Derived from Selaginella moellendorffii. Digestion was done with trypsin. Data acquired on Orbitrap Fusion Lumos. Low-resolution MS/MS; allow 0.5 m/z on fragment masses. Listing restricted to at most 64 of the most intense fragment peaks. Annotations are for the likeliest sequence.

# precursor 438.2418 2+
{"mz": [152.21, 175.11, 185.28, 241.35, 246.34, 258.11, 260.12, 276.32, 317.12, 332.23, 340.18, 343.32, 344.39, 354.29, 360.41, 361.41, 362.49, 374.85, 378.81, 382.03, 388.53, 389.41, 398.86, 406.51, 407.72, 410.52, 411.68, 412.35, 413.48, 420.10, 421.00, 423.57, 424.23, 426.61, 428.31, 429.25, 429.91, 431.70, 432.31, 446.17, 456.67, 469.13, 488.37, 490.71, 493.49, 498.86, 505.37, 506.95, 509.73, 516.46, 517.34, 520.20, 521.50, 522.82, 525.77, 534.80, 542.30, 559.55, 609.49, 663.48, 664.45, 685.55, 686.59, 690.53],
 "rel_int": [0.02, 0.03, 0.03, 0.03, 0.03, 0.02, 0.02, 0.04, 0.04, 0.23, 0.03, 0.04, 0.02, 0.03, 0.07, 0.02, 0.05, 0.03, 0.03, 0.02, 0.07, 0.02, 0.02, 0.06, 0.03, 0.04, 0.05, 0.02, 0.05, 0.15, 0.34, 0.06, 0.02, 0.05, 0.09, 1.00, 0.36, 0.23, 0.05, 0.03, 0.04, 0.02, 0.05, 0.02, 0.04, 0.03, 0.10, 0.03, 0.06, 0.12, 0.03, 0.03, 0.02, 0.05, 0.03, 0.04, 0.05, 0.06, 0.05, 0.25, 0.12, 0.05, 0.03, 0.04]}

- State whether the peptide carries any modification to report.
  Yes, the peptide has oxidation on M3.

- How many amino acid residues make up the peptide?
  A total of 8 residues.

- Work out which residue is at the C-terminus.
  Arginine, written R.

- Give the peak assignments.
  [(185.28, "a2"), (246.34, "y2"), (332.23, "y6²⁺ or a3"), (360.41, "b3"), (361.41, "b3 iso1"), (429.25, "p-H2O²⁺"), (488.37, "b4"), (516.46, "y5"), (517.34, "y5 iso1"), (559.55, "b5"), (663.48, "y6"), (664.45, "y6 iso1")]

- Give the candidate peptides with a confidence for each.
  LVM[+15.9949]QAAAR
Confidence: near certain, 99%

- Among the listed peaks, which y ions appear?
  y2, y5 and y6.

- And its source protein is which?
  Aldehyde dehydrogenase domain-containing protein (SELMODRAFT_233128, D8S4T8), residues 248 to 255; the same sequence is also encoded elsewhere (other genes: 1).

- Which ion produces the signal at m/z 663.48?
  Peak at m/z 663.48, assigned y6: the last 6 residues (MQAAAR), charge 1+.